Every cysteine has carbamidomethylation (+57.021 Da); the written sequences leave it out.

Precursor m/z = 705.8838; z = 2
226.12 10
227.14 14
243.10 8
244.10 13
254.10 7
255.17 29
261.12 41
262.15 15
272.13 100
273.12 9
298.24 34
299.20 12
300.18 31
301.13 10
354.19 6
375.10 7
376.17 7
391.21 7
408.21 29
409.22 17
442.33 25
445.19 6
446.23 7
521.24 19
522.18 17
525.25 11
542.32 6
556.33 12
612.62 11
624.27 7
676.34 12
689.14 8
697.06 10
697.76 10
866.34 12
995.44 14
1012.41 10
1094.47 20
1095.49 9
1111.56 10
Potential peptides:
#1 WIVENQVNRPR - 99%
Calculated mass: 1409.7528 Da
Error: +0.2 ppm
Explained intensity: 48%
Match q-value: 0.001
Protein match: Ketol-acid reductoisomerase (NADP(+)) (ilvC, P37253)
Protein positions: 290-300
Precursor neutral mass: 1409.753 Da
Explained peaks:
m/z 254.10: y2-H2O+
m/z 255.17: y2-NH3+
m/z 272.13: y2+ or a2+
m/z 300.18: b2+
m/z 442.33: y7++
m/z 525.25: y4-NH3+
m/z 542.32: y4+
m/z 556.33: y9++
m/z 697.06: precursor-H2O++
m/z 866.34: y7-NH3+
m/z 995.44: y8-NH3+
m/z 1012.41: y8+
m/z 1094.47: y9-NH3+
m/z 1095.49: y9-NH3+ M+1
m/z 1111.56: y9+

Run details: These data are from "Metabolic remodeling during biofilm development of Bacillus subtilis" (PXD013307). The specimen is from Bacillus subtilis subsp. subtilis NCIB 3610 = ATCC 6051 = DSM 10. Sample conditions: strain: NCIB 3610; material: pellicle biofilm cells; time: 28 h. The digesting enzyme was trypsin. Fragmentation mode: HCD. Fragment m/z values are accurate only to about 0.5.